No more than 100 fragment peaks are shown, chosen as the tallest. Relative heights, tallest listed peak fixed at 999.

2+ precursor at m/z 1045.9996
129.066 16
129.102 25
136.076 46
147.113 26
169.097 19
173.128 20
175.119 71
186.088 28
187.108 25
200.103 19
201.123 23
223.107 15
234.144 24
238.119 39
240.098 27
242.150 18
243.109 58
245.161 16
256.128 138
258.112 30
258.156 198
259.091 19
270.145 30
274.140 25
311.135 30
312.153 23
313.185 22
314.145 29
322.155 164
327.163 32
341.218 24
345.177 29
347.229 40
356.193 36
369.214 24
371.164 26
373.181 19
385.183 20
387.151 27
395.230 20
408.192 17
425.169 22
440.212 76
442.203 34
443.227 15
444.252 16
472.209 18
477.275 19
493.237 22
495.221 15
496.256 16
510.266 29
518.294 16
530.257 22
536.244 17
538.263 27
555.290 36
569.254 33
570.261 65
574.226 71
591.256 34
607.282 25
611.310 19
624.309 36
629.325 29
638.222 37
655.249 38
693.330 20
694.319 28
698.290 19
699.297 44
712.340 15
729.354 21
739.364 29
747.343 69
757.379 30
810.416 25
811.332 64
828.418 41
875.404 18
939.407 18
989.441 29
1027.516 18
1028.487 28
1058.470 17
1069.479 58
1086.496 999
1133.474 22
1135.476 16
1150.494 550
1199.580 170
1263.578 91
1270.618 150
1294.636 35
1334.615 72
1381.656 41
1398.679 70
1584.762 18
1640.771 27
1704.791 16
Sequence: VSSLGGQQALPNQGVW[Dioxidation]DM[Oxidation]R [90%]
Mods: dioxidation on W16 and oxidation on M18
Chemical formula: C87H139N27O31S
Calculated monoisotopic mass: 2089.9851 Da
Precursor error: -0.2 ppm
Share of listed intensity explained: 66%
Bond coverage: 10 of 18
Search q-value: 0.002
Order taken from the database: V1-S2, L4-Q7, P11-N12, Q13-V15, W16-D17
Fragment assignments: 175.119 is y1 | 322.155 is y2 | 655.249 is y4 | 939.407 is y7 | 1150.494 is y9 | 1263.578 is y10 | 1334.615 is y11 | 187.108 is b2 | 274.140 is b3 | 629.325 is b7 | 757.379 is b8 | 828.418 is b9 | 258.156 is y2-CH4SO | 373.181 is y3-CH4SO | 591.256 is y4-CH4SO | 638.222 is y4-NH3 | 747.343 is y6-CH4SO | 875.404 is y7-CH4SO | 989.441 is y8-CH4SO | 1086.496 is y9-CH4SO | 1133.474 is y9-NH3 | 1199.580 is y10-CH4SO | 1270.618 is y11-CH4SO | 1398.679 is y12-CH4SO | 1640.771 is y15-CH4SO | 169.097 is b2-H2O | 256.128 is b3-H2O | 369.214 is b4-H2O | 611.310 is b7-H2O | 810.416 is b9-H2O | 243.109 is int GGQ | 313.185 is int QAL | 314.145 is int GQQ | 345.177 is int SSLG | 356.193 is int LGGQ | 371.164 is int GGQQ | 385.183 is int GQQA

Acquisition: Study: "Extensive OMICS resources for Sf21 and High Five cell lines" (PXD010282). Species in the dataset: Spodoptera frugiperda and Trichoplusia ni. Digestion protease: trypsin. The peak lists were processed by MaxQuant, which moves fragments of known charge to their 1+ m/z.